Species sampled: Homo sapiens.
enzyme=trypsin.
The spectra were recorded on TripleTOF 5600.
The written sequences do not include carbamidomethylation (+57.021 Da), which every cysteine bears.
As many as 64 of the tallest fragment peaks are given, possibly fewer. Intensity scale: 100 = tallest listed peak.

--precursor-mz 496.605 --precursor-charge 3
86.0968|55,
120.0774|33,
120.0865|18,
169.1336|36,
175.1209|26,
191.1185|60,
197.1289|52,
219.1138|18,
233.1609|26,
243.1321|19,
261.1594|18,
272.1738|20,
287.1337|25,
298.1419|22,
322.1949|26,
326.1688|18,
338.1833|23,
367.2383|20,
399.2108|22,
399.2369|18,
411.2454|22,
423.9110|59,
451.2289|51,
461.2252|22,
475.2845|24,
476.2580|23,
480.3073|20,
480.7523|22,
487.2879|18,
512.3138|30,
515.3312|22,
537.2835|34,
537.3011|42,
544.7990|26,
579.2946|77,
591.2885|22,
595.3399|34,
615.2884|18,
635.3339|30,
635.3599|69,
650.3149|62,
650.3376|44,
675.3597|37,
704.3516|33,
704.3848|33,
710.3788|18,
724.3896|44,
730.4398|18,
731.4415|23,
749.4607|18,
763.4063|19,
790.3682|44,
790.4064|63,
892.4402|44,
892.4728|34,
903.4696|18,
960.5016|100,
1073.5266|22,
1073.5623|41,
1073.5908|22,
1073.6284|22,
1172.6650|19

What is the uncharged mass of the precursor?
The neutral mass is 1486.793 Da, from (m/z − 1.00728) × 3.

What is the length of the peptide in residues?
13 residues long.

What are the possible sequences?
AFPVLGIDYTHVR
Confidence: firm, 99%

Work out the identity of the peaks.
86.0968 [immonium L/I], 175.1209 [y1], 191.1185 [a2], 219.1138 [b2], 338.1833 [y5++], 367.2383 [internal PVLG], 411.2454 [y3], 480.7523 [y8++], 537.2835 [y9++], 635.3599 [y11++], 675.3597 [y5], 903.4696 [y7], 960.5016 [y8], 1073.5623 [y9], 1172.6650 [y10]